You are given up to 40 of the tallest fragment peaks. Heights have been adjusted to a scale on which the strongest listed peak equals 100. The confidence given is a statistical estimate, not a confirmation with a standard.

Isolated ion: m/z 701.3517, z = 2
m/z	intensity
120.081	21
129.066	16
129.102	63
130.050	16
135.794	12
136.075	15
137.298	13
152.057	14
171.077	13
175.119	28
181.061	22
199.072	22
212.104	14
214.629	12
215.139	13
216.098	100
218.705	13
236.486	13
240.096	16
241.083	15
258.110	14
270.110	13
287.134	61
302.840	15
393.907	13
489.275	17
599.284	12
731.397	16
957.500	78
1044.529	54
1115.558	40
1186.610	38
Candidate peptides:
* SQAASPELEQSVR (prob. 99%)
Intensity explained: 61%; Bonds covered: 7 of 12; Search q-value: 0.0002; Protein match: Uncharacterized protein (IFM60648_03645, A0ABQ1A2X7); Location: 9-21; Residues the ladder does not order: S1-Q2, P6-E7, L8-E9, Q10-V12
Ion assignments: 175.119: y1, 199.072: b2-NH3, 216.098: b2, 240.096: int(EQ-H2O), 258.110: int(EQ), 270.110: b3-NH3, 287.134: b3, 489.275: y4, 731.397: y6, 957.500: y8, 1044.529: y9, 1115.558: y10, 1186.610: y11

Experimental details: Recorded for this sample: material: conidial surface peptides (trypsin shaving); medium: potato dextrose agar. Enzymatic digestion was performed using trypsin. For these measurements the instrument was Q Exactive HF.